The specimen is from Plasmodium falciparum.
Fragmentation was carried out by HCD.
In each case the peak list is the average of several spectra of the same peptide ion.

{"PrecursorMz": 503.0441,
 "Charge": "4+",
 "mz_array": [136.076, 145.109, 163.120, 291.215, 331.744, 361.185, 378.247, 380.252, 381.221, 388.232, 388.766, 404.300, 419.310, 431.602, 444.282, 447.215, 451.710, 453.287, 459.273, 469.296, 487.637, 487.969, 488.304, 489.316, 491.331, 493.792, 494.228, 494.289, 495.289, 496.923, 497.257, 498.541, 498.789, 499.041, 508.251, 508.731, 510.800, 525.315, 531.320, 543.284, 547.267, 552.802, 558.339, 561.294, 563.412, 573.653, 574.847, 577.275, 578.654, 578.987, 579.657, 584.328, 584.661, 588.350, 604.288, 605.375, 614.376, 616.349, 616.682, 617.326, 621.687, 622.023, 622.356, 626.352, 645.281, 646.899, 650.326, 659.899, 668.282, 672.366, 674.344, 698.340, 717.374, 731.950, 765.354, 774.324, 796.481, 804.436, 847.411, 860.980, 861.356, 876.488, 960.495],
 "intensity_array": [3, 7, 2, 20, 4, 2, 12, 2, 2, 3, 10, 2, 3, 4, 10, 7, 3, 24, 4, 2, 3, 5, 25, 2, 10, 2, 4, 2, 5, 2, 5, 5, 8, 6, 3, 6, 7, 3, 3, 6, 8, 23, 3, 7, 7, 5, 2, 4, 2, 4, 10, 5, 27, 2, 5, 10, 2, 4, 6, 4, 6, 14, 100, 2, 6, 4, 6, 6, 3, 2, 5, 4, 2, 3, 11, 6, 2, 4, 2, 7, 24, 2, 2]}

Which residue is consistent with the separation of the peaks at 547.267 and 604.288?
Difference 57.021, in line with glycine (G) (residue mass 57.021).

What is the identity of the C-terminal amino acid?
Lysine [K].

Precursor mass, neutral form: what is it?
From (m/z − 1.00728) × 4 we get 2008.147 Da.

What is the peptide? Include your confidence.
(+144.10)-LC(+57.02)EGIK(+144.10)DENVK(+144.10)K(+144.10) [99%]

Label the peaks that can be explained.
y(1)+ = 291.215; y(2)+ = 563.412; y(3)++ = 331.744; y(4)++ = 388.766; y(5)++ = 453.287; y(6)++ = 510.800; y(7)++ = 646.899; y(7)+++ = 431.602; y(8)+++ = 469.296; y(9)++ = 731.950; y(9)+++ = 488.304; y(10)++ = 796.481; y(10)+++ = 531.320; y(11)++ = 876.488; y(11)+++ = 584.661; b(3)+ = 547.267; b(4)+ = 604.288; b(5)+ = 717.374; b(6)++ = 495.289; b(7)++ = 552.802; b(8)++ = 617.326; b(9)++ = 674.344; b(11)+++ = 573.653; y(4)-NH3++ = 380.252; y(5)-H2O++ = 444.282; precursor-H2O++++ = 498.541; precursor-NH3++++ = 498.789; int GIK(+144.10)D = 558.339; tag ion = 145.109; precursor-NH3++++ 13C = 499.041

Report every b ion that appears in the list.
b3, b4, b5, b6, b7, b8, b9 and b11.

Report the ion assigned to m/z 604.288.
The peak at m/z 604.288 comes from b(4)+, that is, the first 4 residues (LCEG), charge 1+.